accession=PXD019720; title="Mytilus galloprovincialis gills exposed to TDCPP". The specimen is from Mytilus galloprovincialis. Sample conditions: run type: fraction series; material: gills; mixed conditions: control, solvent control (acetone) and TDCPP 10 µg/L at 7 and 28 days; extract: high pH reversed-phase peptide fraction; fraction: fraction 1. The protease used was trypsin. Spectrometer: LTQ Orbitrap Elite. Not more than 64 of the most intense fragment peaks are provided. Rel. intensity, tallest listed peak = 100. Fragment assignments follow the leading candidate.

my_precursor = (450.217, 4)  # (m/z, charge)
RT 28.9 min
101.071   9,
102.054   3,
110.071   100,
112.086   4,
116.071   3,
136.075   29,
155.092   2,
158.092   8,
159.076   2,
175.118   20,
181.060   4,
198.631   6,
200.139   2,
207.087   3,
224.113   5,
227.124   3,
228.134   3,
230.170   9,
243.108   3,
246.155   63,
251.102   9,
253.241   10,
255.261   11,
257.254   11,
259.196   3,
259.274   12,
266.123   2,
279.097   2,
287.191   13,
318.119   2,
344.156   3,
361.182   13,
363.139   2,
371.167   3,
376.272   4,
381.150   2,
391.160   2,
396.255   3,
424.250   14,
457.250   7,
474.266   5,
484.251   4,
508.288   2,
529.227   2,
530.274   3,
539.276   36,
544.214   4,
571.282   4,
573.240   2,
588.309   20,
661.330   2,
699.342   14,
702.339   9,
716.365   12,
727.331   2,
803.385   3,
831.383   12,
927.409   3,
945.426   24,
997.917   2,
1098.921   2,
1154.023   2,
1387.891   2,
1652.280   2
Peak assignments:
m/z 175.118: y1 +R
m/z 246.155: y2 +A
m/z 361.182: y3 +D
m/z 474.266: y4 +L
m/z 588.309: y5 +N
m/z 716.365: y6 +Q
m/z 287.191: b1 +(+229.16)-G
m/z 424.250: b2 +H
m/z 539.276: b3 +D
m/z 702.339: b4 +Y
m/z 831.383: b5 +E
m/z 945.426: b6 +N
m/z 158.092: y1-NH3
m/z 344.156: y3-NH3
m/z 571.282: y5-NH3
m/z 699.342: y6-NH3
m/z 927.409: b6-H2O
m/z 259.196: a1
m/z 396.255: a2
m/z 803.385: a5
m/z 200.139: internal NL-CO
m/z 228.134: internal NL
m/z 243.108: internal QN
m/z 251.102: internal DY-CO
m/z 266.123: internal HQ
m/z 279.097: internal DY
m/z 363.139: internal ENH-H2O
m/z 381.150: internal ENH
m/z 544.214: internal YENH
m/z 101.071: imm. Q
m/z 102.054: imm. E
m/z 110.071: imm. H
m/z 112.086: imm. R-NH3
m/z 136.075: imm. Y
m/z 230.170: cleaved tag
Call: (+229.16)-GHDYENHQNLDAR (almost certain, 99%)
PTMs: a TMT 6/10/11-plex tag on the N-terminus
Chemical formula: C72[13C]4H113N24[15N]O26
Calculated monoisotopic mass: 1796.8393 Da
Matched intensity: 80%
Cleavages seen: 12 of 12
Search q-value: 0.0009
Observed mass: 1796.839 Da
Residues the ladder does not order: none